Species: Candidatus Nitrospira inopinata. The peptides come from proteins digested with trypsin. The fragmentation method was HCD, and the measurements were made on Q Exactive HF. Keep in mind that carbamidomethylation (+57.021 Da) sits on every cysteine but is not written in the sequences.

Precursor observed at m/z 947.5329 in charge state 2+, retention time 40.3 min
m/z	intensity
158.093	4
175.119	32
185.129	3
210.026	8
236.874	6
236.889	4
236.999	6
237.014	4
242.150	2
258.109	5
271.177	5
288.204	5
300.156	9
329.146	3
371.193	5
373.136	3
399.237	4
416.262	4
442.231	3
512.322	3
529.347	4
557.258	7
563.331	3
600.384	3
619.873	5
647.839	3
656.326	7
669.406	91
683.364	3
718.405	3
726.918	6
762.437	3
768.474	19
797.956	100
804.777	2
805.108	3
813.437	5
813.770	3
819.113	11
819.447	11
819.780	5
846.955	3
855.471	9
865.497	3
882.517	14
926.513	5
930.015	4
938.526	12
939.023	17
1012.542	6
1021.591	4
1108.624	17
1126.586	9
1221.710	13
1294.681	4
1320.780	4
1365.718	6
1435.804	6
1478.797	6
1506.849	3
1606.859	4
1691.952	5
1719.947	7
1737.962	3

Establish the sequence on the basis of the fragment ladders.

The precursor, m/z 947.5329 with charge state 2+, has neutral mass 1893.051 Da.

From the C-terminus, the y series, with water plus one proton (19.018) as its origin:
y1 175.119: +156.101 = R
y2 288.204: +113.085 = L/I
y3 416.262: +128.058 = Q
y4 529.347: +113.085 = L/I
y5 600.384: +71.037 = A
y7 768.474: +168.090 = tentatively A + P, order unknown
y8 882.517: +114.043 = N
Going from the last y ion to the whole peptide (MH+): 1011.54 = unidentified residues

Take a proton (1.007) as the start and read the b series from the N-terminus:
b2 185.129: +184.122 = tentatively A + L/I, order unknown
b3 300.156: +115.027 = D
b4 371.193: +71.037 = A
b5 442.231: +71.038 = A
b6 557.258: +115.027 = D
b7 656.326: +99.068 = V
b ion 1012.542: +356.216 = unidentified residues
b ion 1126.586: +114.044 = N
b ion 1294.681: +168.095 = tentatively A + P, order unknown
b ion 1365.718: +71.037 = A
b ion 1478.797: +113.079 = L/I
b ion 1606.859: +128.062 = Q
b ion 1719.947: +113.088 = L/I
MH+ - H2O - last b ion: 156.10 = R

These singly charged ions give only part of the sequence: {184.122}DAADV{356.216}N{168.095}ALQLR. Leu and Ile weigh the same, so both are written L.

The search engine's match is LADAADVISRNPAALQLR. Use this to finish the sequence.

LA accounts for the 184.122 gap (calc. 184.121).
ISR accounts for the 356.216 gap (calc. 356.217).
PA accounts for the 168.095 gap (calc. 168.090).
The whole peptide comes to 1893.043 Da, against 1893.051 measured.

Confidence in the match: almost certain, 99%
Interpreted peaks: 158.093 is y1-NH3, 175.119 is y1, 185.129 is b2, 242.150 is int(LQ), 258.109 is int(ADA), 271.177 is y2-NH3, 288.204 is y2, 300.156 is b3, 329.146 is int(ADAA), 371.193 is b4, 373.136 is int(DAAD), 399.237 is y3-NH3, 416.262 is y3, 442.231 is b5, 512.322 is y4-NH3, 529.347 is y4, 557.258 is b6, 563.331 is y10(2+), 600.384 is y5, 619.873 is y11(2+), 647.839 is b13(2+), 656.326 is b7, 669.406 is y12(2+), 683.364 is b14(2+), 718.405 is y13-NH3(2+), 726.918 is y13(2+), 762.437 is y14(2+), 768.474 is y7, 797.956 is y15(2+), 846.955 is y16-NH3(2+), 855.471 is y16(2+), 865.497 is y8-NH3, 882.517 is y8, 938.526 is precursor-H2O(2+), 939.023 is precursor-NH3(2+), 1012.542 is b10, 1021.591 is y9-NH3, 1108.624 is y10-NH3, 1126.586 is b11, 1221.710 is y11-NH3, 1294.681 is b13, 1320.780 is y12-NH3, 1365.718 is b14, 1435.804 is y13-NH3, 1478.797 is b15, 1506.849 is y14-NH3, 1606.859 is b16, 1691.952 is a17, 1719.947 is b17